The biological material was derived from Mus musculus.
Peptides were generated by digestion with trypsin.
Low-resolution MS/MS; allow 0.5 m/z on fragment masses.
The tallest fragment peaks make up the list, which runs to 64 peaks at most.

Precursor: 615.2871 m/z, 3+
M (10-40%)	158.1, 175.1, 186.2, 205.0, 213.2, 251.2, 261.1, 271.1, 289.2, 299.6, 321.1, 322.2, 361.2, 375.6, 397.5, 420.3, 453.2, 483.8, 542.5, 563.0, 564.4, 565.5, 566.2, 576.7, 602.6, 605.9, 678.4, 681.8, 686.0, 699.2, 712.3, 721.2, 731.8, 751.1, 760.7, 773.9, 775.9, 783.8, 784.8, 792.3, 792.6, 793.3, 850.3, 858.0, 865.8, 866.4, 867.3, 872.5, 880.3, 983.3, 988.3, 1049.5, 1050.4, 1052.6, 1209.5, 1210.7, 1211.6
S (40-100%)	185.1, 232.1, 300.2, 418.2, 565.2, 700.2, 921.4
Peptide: IADFGMC[Carbamidomethyl]KENIFGEGR, probability 99%
Mods: carbamidomethylation on C7 | Chemical formula: C79H122N22O25S2 | Calculated monoisotopic mass: 1842.8393 Da | Error: +0.1 ppm | Measured neutral mass: 1842.839 Da | Stretches of unproven order: G5-M6
Matched peaks:
y1 175.1
y2 232.1
y3 361.2
y4 418.2
y5 565.2
y6 678.4
y7 792.3
y8 921.4
y9 1049.5
y10 1209.5
y12^2+ 699.2
y15^2+ 865.8
b2 185.1
b3 300.2
y1-NH3 158.1
y9 M+1 1050.4